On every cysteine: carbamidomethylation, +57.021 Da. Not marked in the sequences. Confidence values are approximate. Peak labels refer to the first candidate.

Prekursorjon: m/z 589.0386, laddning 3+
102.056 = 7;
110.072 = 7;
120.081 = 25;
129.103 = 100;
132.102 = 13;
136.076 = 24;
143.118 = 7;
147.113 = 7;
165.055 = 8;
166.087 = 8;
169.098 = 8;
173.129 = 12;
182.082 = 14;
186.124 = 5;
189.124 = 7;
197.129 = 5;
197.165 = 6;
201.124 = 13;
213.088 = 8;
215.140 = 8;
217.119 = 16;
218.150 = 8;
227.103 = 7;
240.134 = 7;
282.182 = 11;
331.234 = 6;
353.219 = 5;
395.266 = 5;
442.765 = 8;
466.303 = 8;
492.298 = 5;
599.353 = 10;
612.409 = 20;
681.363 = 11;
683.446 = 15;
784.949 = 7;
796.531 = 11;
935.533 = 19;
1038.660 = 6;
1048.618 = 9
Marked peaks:
102.06  Imm-E
129.10  y1-H2O
147.11  y1
201.12  y2-NH3
218.15  y2
240.13  int(APA)
282.18  b3-NH3
331.23  y3
353.22  int(IAPA)
395.27  int(IIAP)
466.30  int(PALLA)
599.35  b6
612.41  y6
683.45  y7
796.53  y8
1038.66  y10
Ranked matches:
* KAVSNVKEIIAPALLAK (0.99)
Modifications: none | Formula: C81H145N21O22 | Monoisotopic mass: 1764.0873 Da | Mass error: +3.8 ppm | Matched intensity: 49% | Cleavages seen: 8 of 16 | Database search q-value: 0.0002 | Precursor neutral mass: 1764.094 Da | Residues whose order the peaks leave open: K1-V6, E8-I9, P12-L14

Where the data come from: organism=Macrostomum lignano. Recorded for this sample: strain: DV1; material: tail tissue; extract: deglycosylated. The proteins had been digested by Lys-N. MS instrument: Q Exactive | fragmentation: HCD.